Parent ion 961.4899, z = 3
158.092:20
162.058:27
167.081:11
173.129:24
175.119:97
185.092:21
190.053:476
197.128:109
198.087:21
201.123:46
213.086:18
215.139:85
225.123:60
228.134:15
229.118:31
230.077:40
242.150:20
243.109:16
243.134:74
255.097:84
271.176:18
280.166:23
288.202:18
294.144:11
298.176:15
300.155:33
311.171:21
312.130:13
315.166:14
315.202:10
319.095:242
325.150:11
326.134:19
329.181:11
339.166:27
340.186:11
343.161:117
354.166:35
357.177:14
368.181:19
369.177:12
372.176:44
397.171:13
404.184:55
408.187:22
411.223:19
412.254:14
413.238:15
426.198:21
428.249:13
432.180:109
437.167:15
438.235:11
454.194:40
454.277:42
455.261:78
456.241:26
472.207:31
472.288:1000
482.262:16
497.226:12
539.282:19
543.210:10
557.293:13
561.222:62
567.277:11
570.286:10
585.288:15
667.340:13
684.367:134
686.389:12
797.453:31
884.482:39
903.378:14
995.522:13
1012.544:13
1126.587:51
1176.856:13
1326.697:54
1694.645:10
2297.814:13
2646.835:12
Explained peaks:
175.119 → y1
288.202 → y2
472.288 → y4
684.367 → y6
797.453 → y7
884.482 → y8
1012.544 → y9
1126.587 → y10
1326.697 → y12
190.053 → b1
319.095 → b2
432.180 → b3
561.222 → b4
903.378 → b7
158.092 → y1-NH3
271.176 → y2-NH3
454.277 → y4-H2O
455.261 → y4-NH3
228.134 → y4-NH3++
570.286 → y5-NH3
667.340 → y6-NH3
995.522 → y9-NH3
255.097 → b2-CH4SO
368.181 → b3-CH4SO
497.226 → b4-CH4SO
543.210 → b4-H2O
162.058 → a1
404.184 → a3
167.081 → internal PS-H2O
173.129 → internal SL-CO
185.092 → internal PS
201.123 → internal SL
213.086 → internal PD
215.139 → internal EI-CO
225.123 → internal EI-H2O
229.118 → internal DL
230.077 → internal ND
242.150 → internal LQ
243.109 → internal NQ
243.134 → internal EI
280.166 → internal SLP-H2O
298.176 → internal SLP
300.155 → internal IAD
311.171 → internal LQS-H2O
315.166 → internal SLN
329.181 → internal LQS
339.166 → internal ELN-H2O
343.161 → internal LND
354.166 → internal EIE-H2O
357.177 → internal ELN
372.176 → internal EIE
397.171 → internal PDPS
413.238 → internal DLIA
456.241 → internal LNDL
472.207 → internal ELND
Peptide: (ac)-M(ox)EIELNDLIADLQSLNQSLPDPSLR, probability 0.99
Molecular formula: C123H204N32O45S
Calculated monoisotopic mass: 2881.4379 Da
Precursor error: +3.5 ppm
Intensity explained: 88%
Cleavages seen: 14 of 24
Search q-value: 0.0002
From protein: Ubiquitin-like modifier-activating enzyme 5 (KIW84_051696, A0A9D5ADZ1)
Organism: Pisum sativum
Measured neutral mass: 2881.448 Da

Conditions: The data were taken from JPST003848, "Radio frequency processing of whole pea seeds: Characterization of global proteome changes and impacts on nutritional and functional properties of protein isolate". This one is from Lathyrus oleraceus subsp. oleraceus. Proteolysis was carried out with trypsin. Instrument | Q Exactive.